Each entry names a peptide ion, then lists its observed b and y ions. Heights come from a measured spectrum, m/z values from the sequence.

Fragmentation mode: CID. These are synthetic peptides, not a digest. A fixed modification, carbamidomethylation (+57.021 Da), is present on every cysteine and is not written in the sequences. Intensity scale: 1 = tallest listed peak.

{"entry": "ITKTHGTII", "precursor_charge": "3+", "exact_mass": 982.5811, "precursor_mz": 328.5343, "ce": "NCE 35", "peakList": [[132.102, 0.073, "y1"], [172.121, 0.001, "b3++"], [215.139, 0.021, "b2"], [222.644, 0.001, "b4++"], [245.186, 0.002, "y2"], [291.174, 0.005, "b5++"], [319.685, 0.036, "b6++"], [321.184, 0.001, "y6++"], [343.234, 0.001, "b3"], [370.208, 0.015, "b7++"], [385.232, 0.010, "y7++"], [426.751, 1.000, "b8++"], [435.756, 0.030, "y8++"], [444.282, 0.001, "b4"], [581.341, 0.001, "b5"], [638.362, 0.019, "b6"], [641.362, 0.001, "y6"], [739.410, 0.001, "b7"]]}

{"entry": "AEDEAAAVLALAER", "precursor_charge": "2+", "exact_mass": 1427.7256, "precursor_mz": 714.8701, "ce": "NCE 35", "peakList": [[201.087, 0.004, "b2"], [304.162, 0.199, "y2"], [316.114, 0.057, "b3"], [375.199, 0.596, "y3"], [386.240, 0.013, "y7++"], [445.157, 0.052, "b4"], [457.277, 0.004, "y9++"], [488.283, 0.739, "y4"], [492.795, 0.027, "y10++"], [516.194, 0.129, "b5"], [557.317, 0.037, "y11++"], [559.320, 1.000, "y5"], [587.231, 0.244, "b6"], [614.830, 0.015, "y12++"], [658.268, 0.392, "b7"], [672.404, 0.901, "y6"], [679.352, 0.037, "y13++"], [757.336, 0.653, "b8"], [771.472, 0.625, "y7"], [842.509, 0.503, "y8"], [870.420, 0.781, "b9"], [913.547, 0.369, "y9"], [941.457, 0.669, "b10"], [984.584, 0.221, "y10"], [1054.542, 0.600, "b11"], [1113.626, 0.034, "y11"], [1125.579, 0.377, "b12"], [1228.653, 0.062, "y12"], [1254.621, 0.137, "b13"], [1357.696, 0.003, "y13"]]}

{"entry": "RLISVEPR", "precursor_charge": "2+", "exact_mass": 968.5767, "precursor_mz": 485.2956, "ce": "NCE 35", "peakList": [[175.119, 0.074, "y1"], [270.192, 0.002, "b2"], [272.172, 0.784, "y2"], [349.713, 0.001, "b6++"], [383.277, 0.006, "b3"], [398.240, 0.001, "b7++"], [401.214, 0.002, "y3"], [470.309, 0.005, "b4"], [500.283, 0.002, "y4"], [569.377, 0.025, "b5"], [587.315, 0.008, "y5"], [698.420, 1.000, "b6"], [700.399, 0.028, "y6"], [795.472, 0.009, "b7"], [813.483, 0.036, "y7"]]}

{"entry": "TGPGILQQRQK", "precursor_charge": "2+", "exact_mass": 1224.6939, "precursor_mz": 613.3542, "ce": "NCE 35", "peakList": [[256.129, 0.004, "b3"], [275.171, 0.011, "y2"], [313.151, 0.039, "b4"], [344.198, 0.003, "y5++"], [400.741, 0.009, "y6++"], [426.235, 0.081, "b5"], [431.272, 0.080, "y3"], [457.283, 0.025, "y7++"], [476.272, 0.015, "b9++"], [485.793, 0.021, "y8++"], [534.320, 1.000, "y9++"], [539.319, 0.049, "b6"], [540.301, 0.063, "b10++"], [559.331, 0.177, "y4"], [562.830, 0.221, "y10++"], [667.377, 0.013, "b7"], [687.390, 0.262, "y5"], [795.436, 0.013, "b8"], [800.474, 0.502, "y6"], [913.558, 0.045, "y7"], [951.537, 0.058, "b9"], [970.579, 0.069, "y8"], [1067.632, 0.015, "y9"], [1079.596, 0.043, "b10"], [1124.653, 0.001, "y10"]]}